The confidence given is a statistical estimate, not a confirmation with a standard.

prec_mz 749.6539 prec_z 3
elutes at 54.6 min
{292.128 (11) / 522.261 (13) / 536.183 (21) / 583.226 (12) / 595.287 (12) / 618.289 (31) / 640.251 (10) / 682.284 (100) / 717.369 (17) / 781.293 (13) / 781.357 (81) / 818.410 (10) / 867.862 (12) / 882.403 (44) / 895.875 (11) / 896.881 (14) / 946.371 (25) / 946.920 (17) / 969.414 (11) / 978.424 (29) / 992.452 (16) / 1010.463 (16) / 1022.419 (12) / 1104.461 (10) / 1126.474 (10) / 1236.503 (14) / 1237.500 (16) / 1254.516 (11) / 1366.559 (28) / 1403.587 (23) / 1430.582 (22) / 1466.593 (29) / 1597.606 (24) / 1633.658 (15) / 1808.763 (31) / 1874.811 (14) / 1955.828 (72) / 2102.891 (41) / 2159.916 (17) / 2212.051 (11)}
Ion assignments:
y4: 522.261
y5: 682.284
y6: 781.357
y7: 882.403
y8: 1010.463
y15: 1808.763
y16: 1955.828
y16^2: 978.424
y17: 2102.891
y18: 2159.916
b3: 292.128
b6: 595.287
b11: 1237.500
b13: 1466.593
y5-CH4SO: 618.289
y7-CH4SO: 818.410
y8-H2O: 992.452
y14-NH3^2: 867.862
y15-H2O^2: 895.875
y16-H2O^2: 969.414
b10-H2O: 1104.461
int C(+57.02)M(+15.99)LD: 536.183
Hits:
1. SGFFGVHC(+57.02)ETDQTVC(+57.02)M(+15.99)LDK	secure
Calculated monoisotopic mass: 2245.9442 Da
Error: -1.9 ppm
Intensity explained: 69%
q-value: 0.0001

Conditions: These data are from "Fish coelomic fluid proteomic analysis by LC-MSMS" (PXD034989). Digestion of the proteins employed trypsin. The data come from timsTOF Pro.